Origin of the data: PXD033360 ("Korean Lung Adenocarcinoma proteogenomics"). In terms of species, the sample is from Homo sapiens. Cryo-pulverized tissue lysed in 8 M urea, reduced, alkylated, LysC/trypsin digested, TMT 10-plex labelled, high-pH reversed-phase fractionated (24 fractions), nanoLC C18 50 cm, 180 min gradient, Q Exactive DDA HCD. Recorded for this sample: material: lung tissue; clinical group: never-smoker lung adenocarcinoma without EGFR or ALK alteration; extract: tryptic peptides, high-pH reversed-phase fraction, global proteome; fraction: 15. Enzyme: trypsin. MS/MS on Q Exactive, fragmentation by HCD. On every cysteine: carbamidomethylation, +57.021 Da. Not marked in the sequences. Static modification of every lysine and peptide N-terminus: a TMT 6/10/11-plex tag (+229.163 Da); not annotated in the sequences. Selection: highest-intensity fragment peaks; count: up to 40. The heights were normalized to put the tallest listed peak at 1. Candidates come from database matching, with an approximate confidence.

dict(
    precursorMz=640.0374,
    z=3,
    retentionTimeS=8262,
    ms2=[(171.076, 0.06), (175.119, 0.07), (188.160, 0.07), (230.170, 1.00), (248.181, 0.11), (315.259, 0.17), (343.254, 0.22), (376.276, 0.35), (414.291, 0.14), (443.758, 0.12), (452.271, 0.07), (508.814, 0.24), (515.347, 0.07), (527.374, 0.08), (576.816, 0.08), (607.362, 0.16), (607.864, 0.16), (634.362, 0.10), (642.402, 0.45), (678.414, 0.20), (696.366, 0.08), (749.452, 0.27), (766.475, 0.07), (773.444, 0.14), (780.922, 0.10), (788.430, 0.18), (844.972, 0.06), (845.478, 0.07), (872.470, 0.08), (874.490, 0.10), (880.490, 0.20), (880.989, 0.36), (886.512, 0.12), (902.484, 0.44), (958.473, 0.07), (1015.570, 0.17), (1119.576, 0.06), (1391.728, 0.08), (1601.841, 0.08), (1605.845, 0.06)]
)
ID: LALDMEIHAYRK
Reliability: 99%
Calculated mass: 1917.0912 Da | Mass error: -0.4 ppm | Matched intensity: 73% | Cleavages seen: 9 of 11 | Order not shown by the fragments: A9-R11
Matched peaks: y1 376.28, y4 766.48, y5++ 452.27, y6++ 508.81, y9 1391.73, y9++ 696.37, y11++ 788.43, b1 343.25, b2 414.29, b3 527.37, b4 642.40, b5 773.44, b6 902.48, b7 1015.57, b8++ 576.82, y2-NH3 515.35, y3-NH3 678.41, y4-NH3 749.45, y5-NH3 886.51, y5-NH3++ 443.76, a1 315.26, a6 874.49, prec-NH3+++ 634.36, cleaved tag 230.17